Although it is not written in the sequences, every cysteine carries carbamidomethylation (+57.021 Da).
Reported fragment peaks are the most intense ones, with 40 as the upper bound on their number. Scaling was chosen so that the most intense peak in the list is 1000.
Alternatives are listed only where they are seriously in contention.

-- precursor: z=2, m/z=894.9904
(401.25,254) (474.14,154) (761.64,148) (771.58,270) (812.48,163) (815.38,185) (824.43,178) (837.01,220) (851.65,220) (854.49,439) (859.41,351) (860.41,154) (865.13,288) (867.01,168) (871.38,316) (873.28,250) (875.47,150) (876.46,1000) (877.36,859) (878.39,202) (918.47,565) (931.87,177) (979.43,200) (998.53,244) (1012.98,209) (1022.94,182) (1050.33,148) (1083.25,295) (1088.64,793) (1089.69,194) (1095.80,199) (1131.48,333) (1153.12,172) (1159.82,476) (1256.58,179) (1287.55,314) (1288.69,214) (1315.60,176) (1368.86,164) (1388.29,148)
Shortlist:
1. WAMLGAAGIFIPEALTK - fairly high
Mods: none
Chemical formula: C85H133N19O21S
Explained intensity: 32%
Backbone bonds with an ion: 6 of 16
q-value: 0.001
Residues whose order the peaks leave open: W1-L4, G5-A6, G8-I9, P12-K17
Ions assigned:
(401.25,254)(?) (474.14,154)(a4) (761.64,148)(?) (771.58,270)(y7) (812.48,163)(?) (815.38,185)(?) (824.43,178)(?) (837.01,220)(?) (851.65,220)(?) (854.49,439)(?) (859.41,351)(?) (860.41,154)(?) (865.13,288)(?) (867.01,168)(?) (871.38,316)(b9) (873.28,250)(?) (875.47,150)(?) (876.46,1000)(?) (877.36,859)(?) (878.39,202)(?) (918.47,565)(y8) (931.87,177)(?) (979.43,200)(?) (998.53,244)(?) (1012.98,209)(?) (1022.94,182)(?) (1050.33,148)(?) (1083.25,295)(?) (1088.64,793)(y10) (1089.69,194)(y10 13C) (1095.80,199)(?) (1131.48,333)(b11) (1153.12,172)(?) (1159.82,476)(y11) (1256.58,179)(?) (1287.55,314)(y13) (1288.69,214)(y13 13C) (1315.60,176)(?) (1368.86,164)(?) (1388.29,148)(?)

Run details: The sample was taken from Ceratopteris richardii. Conditions of this sample: run type: fraction series; material: frond extract; extract: native extract, size exclusion chromatography. Proteolysis: trypsin. The measurements were made on Orbitrap Fusion. Expect fragment mass errors of up to 0.5 m/z.